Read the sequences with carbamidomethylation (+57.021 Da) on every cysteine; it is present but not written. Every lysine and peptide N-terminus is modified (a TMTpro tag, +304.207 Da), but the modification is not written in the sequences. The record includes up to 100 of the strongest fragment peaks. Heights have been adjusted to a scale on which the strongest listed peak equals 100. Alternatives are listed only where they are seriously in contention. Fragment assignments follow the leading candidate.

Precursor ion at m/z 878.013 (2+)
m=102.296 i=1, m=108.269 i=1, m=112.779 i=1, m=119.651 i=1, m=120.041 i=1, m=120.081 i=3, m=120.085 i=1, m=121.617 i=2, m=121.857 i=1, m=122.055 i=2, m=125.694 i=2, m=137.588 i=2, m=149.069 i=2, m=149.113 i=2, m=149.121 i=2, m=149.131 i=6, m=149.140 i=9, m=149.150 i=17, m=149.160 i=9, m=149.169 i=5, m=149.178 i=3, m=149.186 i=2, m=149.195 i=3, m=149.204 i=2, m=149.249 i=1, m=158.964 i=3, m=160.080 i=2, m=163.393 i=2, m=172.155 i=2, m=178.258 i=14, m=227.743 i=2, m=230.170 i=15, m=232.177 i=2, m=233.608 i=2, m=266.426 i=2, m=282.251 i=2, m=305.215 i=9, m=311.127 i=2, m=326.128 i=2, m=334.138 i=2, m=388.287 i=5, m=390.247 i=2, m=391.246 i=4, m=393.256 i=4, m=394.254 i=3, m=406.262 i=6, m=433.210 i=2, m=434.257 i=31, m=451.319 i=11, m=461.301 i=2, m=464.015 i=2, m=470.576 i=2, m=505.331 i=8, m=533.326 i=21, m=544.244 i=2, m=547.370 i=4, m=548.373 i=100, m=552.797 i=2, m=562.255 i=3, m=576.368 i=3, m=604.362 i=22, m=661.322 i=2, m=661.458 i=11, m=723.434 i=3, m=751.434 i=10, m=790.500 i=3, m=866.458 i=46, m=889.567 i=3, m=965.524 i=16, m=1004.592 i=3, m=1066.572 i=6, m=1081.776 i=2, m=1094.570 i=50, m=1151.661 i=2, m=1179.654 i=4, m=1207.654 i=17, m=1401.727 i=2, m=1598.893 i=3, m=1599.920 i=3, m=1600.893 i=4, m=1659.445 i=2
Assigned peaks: 451.319 = y1 | 548.373 = y2 | 661.458 = y3 | 790.500 = y4 | 889.567 = y5 | 1004.592 = y6 | 1151.661 = y7 | 434.257 = b1 | 533.326 = b2 | 604.362 = b3 | 751.434 = b4 | 866.458 = b5 | 965.524 = b6 | 1094.570 = b7 | 1207.654 = b8 | 406.262 = a1 | 505.331 = a2 | 576.368 = a3 | 723.434 = a4 | 1066.572 = a7 | 1179.654 = a8 | 334.138 = int. AFD | 433.210 = int. VAFD | 120.081 = imm F | 305.215 = tag ion
Likeliest peptide: EVAFDVEIPK
Match confidence: 0.99
PTMs: only the fixed ones
Explained intensity: 68%
Bonds covered: 9 of 9
Source protein: Inter-alpha-trypsin inhibitor heavy chain H1 (Itih1, Q61702)
Species: Mus musculus

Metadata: This one is from Mus musculus. Conditions of this sample: material: heart. Protease: trypsin. MS2 spectra: HCD, acquired on Orbitrap Fusion Lumos.